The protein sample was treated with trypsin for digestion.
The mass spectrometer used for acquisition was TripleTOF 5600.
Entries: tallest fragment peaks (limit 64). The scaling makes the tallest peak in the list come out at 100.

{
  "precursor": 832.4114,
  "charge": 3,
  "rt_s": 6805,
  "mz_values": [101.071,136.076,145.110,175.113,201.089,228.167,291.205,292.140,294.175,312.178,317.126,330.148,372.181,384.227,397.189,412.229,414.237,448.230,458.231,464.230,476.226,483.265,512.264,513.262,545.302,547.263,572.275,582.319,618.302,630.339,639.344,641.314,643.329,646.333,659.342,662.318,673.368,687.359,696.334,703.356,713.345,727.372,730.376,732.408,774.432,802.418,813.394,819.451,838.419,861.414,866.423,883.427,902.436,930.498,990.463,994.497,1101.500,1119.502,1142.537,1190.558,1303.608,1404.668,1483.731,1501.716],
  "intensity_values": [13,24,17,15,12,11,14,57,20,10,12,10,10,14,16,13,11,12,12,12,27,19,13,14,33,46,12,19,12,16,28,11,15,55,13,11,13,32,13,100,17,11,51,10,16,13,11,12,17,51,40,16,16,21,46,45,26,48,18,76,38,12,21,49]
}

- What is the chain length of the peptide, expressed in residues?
  Number of residues: 21.

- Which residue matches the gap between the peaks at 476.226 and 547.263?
  With a residue mass of 71.037, alanine (A) matches the gap of 71.037.

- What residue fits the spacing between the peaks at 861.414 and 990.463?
  The gap amounts to 129.049; the matching residue is glutamate (E) at residue mass 129.043.

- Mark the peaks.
  b6: 703.356
y10: 1190.558
b1: 292.140
b5: 646.333
y7: 861.414
y6: 730.376
y13: 1501.716
y9: 1119.502
b4: 547.263
y8: 990.463
b8: 994.497
b7: 866.423
y11: 1303.608
y4: 545.302
b3: 476.226
y9-18: 1101.500
immonium Y: 136.076
y13-18: 1483.731
b4-64: 483.265
a7: 838.419
y6-17: 713.345
b3-64: 412.229
b7-64: 802.418
immonium Q: 101.071
y5: 673.368
y12: 1404.668
a3: 448.230
internal MGQ: 317.126
internal PTLAEE: 641.314

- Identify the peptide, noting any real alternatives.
  [+144.1021]-M[+15.9949]PSAVGYQPTLAEEMGQLQER (prob. 0.99)

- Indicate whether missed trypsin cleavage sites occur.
  None were missed.

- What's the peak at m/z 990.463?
  The ion y8 accounts for m/z 990.463: the last 8 residues (EMGQLQER), charge 1+.

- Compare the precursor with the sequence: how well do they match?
  Theory gives m/z 832.4057; the error is then +6.8 ppm.